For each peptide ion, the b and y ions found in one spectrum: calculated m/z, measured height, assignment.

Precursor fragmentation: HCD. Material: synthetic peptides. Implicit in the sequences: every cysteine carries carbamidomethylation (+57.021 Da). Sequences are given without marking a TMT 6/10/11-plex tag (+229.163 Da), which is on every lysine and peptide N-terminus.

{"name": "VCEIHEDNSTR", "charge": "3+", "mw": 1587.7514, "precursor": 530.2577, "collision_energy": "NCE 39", "mz": [175.119,276.167,329.239,363.199,429.689,434.731,477.242,489.269,499.252,556.766,592.269,613.787,618.312,630.767,657.303,721.311,731.396,858.370], "intensity": [30,3,13,4,52,18,40,29,8,10,38,3,100,3,2,73,56,29], "ann": ["y1","y2","b1","y3","y7²⁺","b5²⁺","y4","b2","b6²⁺","b7²⁺","y5","b8²⁺","b3","y10²⁺","b9²⁺","y6","b4","y7"]}

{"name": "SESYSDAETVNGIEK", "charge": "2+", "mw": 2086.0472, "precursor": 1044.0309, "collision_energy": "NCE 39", "mz": [317.202,376.276,446.245,505.318,533.277,618.402,675.424,696.340,783.372,789.467,888.535,898.399,969.436,989.583,1098.479,1118.625,1189.663,1199.526,1298.595,1304.690,1391.722,1412.638,1469.659,1554.785,1641.817,1711.786], "intensity": [27,75,46,49,43,11,39,30,14,42,13,100,24,16,37,7,19,22,8,6,8,8,10,3,3,2], "ann": ["b1","y1","b2","y2","b3","y3","y4","b4","b5","y5","y6","b6","b7","y7","b8","y8","y9","b9","b10","y10","y11","b11","b12","y12","y13","b14"]}

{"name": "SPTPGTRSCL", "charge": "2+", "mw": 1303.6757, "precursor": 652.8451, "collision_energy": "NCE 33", "mz": [292.133,317.202,379.165,463.766,494.748,507.283,515.303,587.298,669.377,770.425,790.388,988.488], "intensity": [9,100,6,24,4,6,45,13,5,5,25,68], "ann": ["y2","b1","y3","b7²⁺","y9²⁺","b8²⁺","b3","b9²⁺","b5","b6","y7","y9"]}

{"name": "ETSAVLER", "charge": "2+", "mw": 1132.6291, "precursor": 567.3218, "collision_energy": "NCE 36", "mz": [175.119,304.162,359.213,417.246,460.260,516.314,547.292,587.351,618.330,674.383,717.398,775.431,830.482,959.525], "intensity": [100,4,23,2,9,4,11,5,57,11,88,29,32,35], "ann": ["y1","y2","b1","y3","b2","y4","b3","y5","b4","y6","b5","y7","b6","b7"]}